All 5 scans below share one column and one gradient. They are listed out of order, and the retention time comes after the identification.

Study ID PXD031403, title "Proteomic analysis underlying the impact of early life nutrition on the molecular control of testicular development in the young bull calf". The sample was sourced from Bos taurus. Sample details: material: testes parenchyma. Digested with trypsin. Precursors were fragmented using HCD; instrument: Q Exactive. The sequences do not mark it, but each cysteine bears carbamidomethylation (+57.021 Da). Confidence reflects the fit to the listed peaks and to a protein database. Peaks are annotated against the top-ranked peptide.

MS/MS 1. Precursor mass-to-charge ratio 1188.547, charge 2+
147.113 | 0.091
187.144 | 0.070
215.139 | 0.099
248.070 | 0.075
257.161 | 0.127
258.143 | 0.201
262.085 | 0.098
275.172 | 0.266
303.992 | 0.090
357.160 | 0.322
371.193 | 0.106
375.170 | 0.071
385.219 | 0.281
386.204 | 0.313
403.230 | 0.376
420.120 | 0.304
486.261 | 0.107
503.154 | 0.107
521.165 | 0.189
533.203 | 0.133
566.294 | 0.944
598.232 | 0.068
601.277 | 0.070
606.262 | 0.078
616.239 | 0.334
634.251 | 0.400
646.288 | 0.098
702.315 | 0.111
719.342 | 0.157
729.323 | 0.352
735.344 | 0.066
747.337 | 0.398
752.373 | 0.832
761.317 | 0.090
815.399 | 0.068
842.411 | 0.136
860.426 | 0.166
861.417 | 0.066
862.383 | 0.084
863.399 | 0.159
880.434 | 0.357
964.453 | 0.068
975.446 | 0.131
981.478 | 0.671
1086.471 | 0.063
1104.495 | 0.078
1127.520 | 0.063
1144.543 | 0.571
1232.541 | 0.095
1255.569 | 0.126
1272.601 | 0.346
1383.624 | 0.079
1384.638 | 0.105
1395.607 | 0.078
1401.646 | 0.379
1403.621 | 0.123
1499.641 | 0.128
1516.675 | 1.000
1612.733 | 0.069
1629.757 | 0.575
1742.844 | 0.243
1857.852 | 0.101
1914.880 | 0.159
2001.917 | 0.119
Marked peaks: 147.113 is y1+, 187.144 is a2+, 215.139 is b2+, 248.070 is CS internal, 257.161 is y2-H2O+, 258.143 is y2-NH3+, 262.085 is TC internal, 275.172 is y2+, 357.160 is b3-H2O+, 375.170 is b3+, 385.219 is y3-H2O+, 386.204 is y3-NH3+, 403.230 is y3+, 420.120 is CSGD internal, 566.294 is y4+, 616.239 is b6-H2O+, 634.251 is b6+, 719.342 is a7+, 729.323 is b7-H2O+, 735.344 is y5-NH3+, 747.337 is b7+, 752.373 is y5+, 842.411 is b8-H2O+, 860.426 is b8+, 863.399 is y6-NH3+, 880.434 is y6+, 964.453 is y7-NH3+, 975.446 is b9+, 981.478 is y7+, 1086.471 is b10-H2O+, 1104.495 is b10+, 1127.520 is y8-NH3+, 1144.543 is y8+, 1232.541 is b11+, 1255.569 is y9-NH3+, 1272.601 is y9+, 1383.624 is y10-H2O+, 1384.638 is y10-H2O+ 13C, 1395.607 is b12+, 1401.646 is y10+, 1499.641 is y11-NH3+, 1516.675 is y11+, 1612.733 is y12-NH3+, 1629.757 is y12+, 1742.844 is y13+, 1857.852 is y14+, 1914.880 is y15+, 2001.917 is y16+
Proposed peptide: ITCSGDLLDEQYTQWYQQK (0.99)
RT: 81.5 min

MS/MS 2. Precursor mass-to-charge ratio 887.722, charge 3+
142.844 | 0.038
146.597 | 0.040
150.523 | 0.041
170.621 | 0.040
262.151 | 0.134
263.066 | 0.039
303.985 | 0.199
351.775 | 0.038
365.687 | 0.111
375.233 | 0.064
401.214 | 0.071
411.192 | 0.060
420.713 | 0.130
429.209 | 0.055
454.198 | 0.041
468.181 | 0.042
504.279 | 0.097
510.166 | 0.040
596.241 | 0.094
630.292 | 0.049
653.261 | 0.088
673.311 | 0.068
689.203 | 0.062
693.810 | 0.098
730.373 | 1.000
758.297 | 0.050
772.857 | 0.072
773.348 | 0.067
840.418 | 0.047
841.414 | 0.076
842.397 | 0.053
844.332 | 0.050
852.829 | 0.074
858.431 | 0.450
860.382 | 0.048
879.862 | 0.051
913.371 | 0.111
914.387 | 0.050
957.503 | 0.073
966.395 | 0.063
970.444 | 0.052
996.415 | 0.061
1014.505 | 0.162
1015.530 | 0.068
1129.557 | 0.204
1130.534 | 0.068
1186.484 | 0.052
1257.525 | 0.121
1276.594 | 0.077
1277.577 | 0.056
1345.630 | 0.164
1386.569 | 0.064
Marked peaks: 262.151 is y2+, 365.687 is y6++, 375.233 is y3+, 420.713 is y7-H2O++, 468.181 is b4+, 504.279 is y4+, 596.241 is b5+, 630.292 is y11-NH3++, 653.261 is b6+, 693.810 is y12-H2O++, 730.373 is y6+, 758.297 is b14-NH3++, 840.418 is y7-H2O+, 841.414 is y7-NH3+, 844.332 is b16-NH3++, 852.829 is b16++, 858.431 is y7+, 913.371 is b8+, 957.503 is y8+, 966.395 is b18++, 996.415 is b9-H2O+, 1014.505 is y9+, 1129.557 is y10+, 1186.484 is b11+, 1257.525 is b12+, 1276.594 is y11+
Proposed peptide: DSQHQGPYTDGAQM(ox)N(deam)GVQPEEISR (0.98)
RT: 40.3 min

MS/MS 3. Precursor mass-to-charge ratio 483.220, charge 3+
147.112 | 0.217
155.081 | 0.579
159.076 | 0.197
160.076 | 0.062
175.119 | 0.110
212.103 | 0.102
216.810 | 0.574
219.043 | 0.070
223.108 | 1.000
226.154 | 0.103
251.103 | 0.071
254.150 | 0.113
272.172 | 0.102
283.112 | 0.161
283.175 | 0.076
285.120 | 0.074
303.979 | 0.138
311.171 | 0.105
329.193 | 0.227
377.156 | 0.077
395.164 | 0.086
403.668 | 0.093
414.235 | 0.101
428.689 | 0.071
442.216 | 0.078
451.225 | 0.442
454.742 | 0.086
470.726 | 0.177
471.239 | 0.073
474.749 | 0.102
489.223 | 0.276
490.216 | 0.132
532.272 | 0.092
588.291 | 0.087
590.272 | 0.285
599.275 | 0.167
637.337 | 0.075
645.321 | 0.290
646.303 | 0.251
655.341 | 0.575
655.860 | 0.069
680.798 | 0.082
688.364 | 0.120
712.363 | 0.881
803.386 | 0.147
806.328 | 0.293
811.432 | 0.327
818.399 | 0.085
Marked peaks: 147.112 is y1+, 223.108 is a2+, 251.103 is b2+, 377.156 is EQH-H2O internal, 395.164 is EQH internal, 470.726 is y9++, 532.272 is y5+, 590.272 is y11-H2O++, 599.275 is y11++, 680.798 is y12++, 688.364 is y7+, 803.386 is y8+
Proposed peptide: SYEQHN(deam)GVDGNVK (0.99)
RT: 19.5 min

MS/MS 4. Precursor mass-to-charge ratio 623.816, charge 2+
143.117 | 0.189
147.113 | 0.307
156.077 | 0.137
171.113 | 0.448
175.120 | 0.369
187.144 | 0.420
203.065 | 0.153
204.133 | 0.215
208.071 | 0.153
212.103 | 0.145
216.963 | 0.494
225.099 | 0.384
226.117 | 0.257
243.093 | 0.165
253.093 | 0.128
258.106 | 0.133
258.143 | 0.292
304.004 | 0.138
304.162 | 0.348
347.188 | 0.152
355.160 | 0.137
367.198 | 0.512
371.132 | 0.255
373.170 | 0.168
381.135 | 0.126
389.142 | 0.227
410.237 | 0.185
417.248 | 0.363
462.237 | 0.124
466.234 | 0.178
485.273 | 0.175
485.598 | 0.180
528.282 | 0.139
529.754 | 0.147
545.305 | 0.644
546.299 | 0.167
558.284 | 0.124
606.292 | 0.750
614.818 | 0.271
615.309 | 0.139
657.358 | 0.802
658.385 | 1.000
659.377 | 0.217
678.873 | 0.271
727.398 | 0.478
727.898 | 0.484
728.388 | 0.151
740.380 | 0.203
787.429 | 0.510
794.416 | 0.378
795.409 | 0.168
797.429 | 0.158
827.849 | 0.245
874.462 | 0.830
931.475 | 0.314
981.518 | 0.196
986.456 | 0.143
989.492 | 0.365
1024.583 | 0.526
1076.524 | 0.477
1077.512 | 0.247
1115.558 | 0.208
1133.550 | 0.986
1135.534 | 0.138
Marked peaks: 143.117 is a2+, 171.113 is b2+, 175.120 is y1+, 203.065 is SD internal, 258.143 is b3+, 304.162 is y2+, 355.160 is b4-H2O+, 373.170 is b4+, 417.248 is y3+, 528.282 is y4-NH3+, 529.754 is y9-H2O++, 545.305 is y4+, 614.818 is p-H2O++, 615.309 is p-NH3++, 658.385 is y5+, 787.429 is y6+, 874.462 is y7+, 989.492 is y8+, 1076.524 is y9+, 1133.550 is y10+
Proposed peptide: LGSDSELQIER (0.99)
RT: 44.7 min

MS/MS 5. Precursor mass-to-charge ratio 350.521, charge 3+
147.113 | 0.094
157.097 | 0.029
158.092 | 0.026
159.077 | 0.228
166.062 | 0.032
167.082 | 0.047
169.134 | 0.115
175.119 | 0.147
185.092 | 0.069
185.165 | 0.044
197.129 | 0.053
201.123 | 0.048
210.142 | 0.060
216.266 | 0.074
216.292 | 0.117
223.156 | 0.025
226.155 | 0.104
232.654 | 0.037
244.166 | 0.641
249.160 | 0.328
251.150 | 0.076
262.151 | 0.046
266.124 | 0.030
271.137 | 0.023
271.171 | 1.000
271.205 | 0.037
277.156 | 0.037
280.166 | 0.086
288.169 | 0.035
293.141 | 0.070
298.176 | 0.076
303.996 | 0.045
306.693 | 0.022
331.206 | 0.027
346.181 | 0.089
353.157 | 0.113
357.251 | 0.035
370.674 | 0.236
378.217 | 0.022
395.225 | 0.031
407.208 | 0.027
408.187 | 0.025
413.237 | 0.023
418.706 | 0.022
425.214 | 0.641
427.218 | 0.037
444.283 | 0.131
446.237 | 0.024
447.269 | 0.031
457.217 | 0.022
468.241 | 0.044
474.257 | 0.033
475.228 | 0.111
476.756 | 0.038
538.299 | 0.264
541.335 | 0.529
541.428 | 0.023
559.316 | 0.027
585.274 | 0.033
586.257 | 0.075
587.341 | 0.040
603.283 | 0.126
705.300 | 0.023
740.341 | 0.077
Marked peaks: 158.092 is y1-NH3+, 169.134 is a2+, 175.119 is y1+, 197.129 is b2+, 288.169 is b5++, 293.141 is y5-H2O++, 346.181 is y3+, 370.674 is y6++, 418.706 is y7-NH3++, 427.218 is y7++, 447.269 is b4+, 457.217 is y4-H2O+, 468.241 is y8-NH3++, 475.228 is y4+, 476.756 is y8++, 585.274 is y5-H2O+, 586.257 is y5-NH3+, 603.283 is y5+, 740.341 is y6+
Proposed peptide: PVIHQEGNR (0.99)
RT: 26.0 min